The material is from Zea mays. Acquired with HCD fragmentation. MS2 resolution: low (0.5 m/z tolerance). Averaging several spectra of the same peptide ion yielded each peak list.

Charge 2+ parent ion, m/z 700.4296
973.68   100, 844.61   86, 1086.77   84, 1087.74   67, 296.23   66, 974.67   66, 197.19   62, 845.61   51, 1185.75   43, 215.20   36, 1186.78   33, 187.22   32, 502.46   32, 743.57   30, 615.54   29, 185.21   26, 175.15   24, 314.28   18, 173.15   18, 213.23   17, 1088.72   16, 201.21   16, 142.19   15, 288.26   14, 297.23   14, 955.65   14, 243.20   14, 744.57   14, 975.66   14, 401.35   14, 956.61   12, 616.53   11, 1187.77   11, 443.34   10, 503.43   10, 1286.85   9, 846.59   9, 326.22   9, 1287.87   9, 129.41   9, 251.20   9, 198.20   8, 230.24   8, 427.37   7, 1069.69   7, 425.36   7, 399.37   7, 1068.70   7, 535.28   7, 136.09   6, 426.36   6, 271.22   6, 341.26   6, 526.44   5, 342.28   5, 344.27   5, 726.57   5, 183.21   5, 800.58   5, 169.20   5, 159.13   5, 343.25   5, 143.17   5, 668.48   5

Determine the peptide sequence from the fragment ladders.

A precursor at m/z 700.4296 with charge 2+ means a neutral mass of 1398.845 Da.

For the y series, read from the C-terminus and start from water plus a proton (19.018):
y1 175.15: +156.13 = R
y2 288.26: +113.11 = L/I
y3 401.35: +113.09 = L/I
y4 502.46: +101.11 = T
y5 615.54: +113.08 = L/I
y6 743.57: +128.03 = K/Q
y7 844.61: +101.04 = T
y8 973.68: +129.07 = E
y9 1086.77: +113.09 = L/I
y10 1185.75: +98.98 = V
y11 1286.85: +101.10 = T
The last y ion falls 113.00 short of MH+, which corresponds to L/I

b ladder (N-terminus first), start = proton (1.007):
b2 215.20: +214.19 = a gap consistent with D + V, or L/I + T
b3 314.28: +99.08 = V
b4 427.37: +113.09 = L/I

Sequence matched: ITVLETQITILR (theoretical mass 1398.845 Da). Telling L from I or K from Q takes more than these masses.

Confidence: 99%
Fragment ions: y_1 175.15; a_2 187.22; b_2-H2O 197.19; b_2 215.20; y_2-NH3 271.22; y_2 288.26; b_3-H2O 296.23; b_3 314.28; a_4 399.37; y_3 401.35; b_4 427.37; y_4 502.46; y_4 iso1 503.43; y_5 615.54; y_5 iso1 616.53; y_6-NH3 726.57; y_6 743.57; y_6 iso1 744.57; y_7 844.61; y_7 iso1 845.61; y_8-H2O 955.65; y_8 973.68; y_8 iso1 974.67; y_9-H2O 1068.70; y_9-NH3 1069.69; y_9 1086.77; y_9 iso1 1087.74; y_10 1185.75; y_10 iso1 1186.78; y_11 1286.85; y_11 iso1 1287.87